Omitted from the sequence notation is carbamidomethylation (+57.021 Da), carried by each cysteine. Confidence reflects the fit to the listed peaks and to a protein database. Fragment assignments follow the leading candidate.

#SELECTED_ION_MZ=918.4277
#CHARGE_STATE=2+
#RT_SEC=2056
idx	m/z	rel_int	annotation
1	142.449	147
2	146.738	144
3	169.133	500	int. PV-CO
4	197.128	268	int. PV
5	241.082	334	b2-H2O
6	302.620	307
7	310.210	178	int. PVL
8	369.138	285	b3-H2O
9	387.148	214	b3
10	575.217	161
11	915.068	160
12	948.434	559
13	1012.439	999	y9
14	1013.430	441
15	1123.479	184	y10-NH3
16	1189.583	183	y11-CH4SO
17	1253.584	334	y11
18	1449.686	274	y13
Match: EEQPVLQPM(+15.99)SQDYGAK
Match confidence: possible
Runners-up: none close
Neutral mass: 1834.841 Da

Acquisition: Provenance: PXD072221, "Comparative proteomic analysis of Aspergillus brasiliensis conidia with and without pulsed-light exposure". Taxon: Aspergillus brasiliensis CBS 101740. Recorded for this sample: strain: CBS 101740; material: conidia; treatment: pulsed light; dose: 1.24 J/cm2. Peptides were produced with trypsin as the protease. Instrument of acquisition: Q Exactive HF.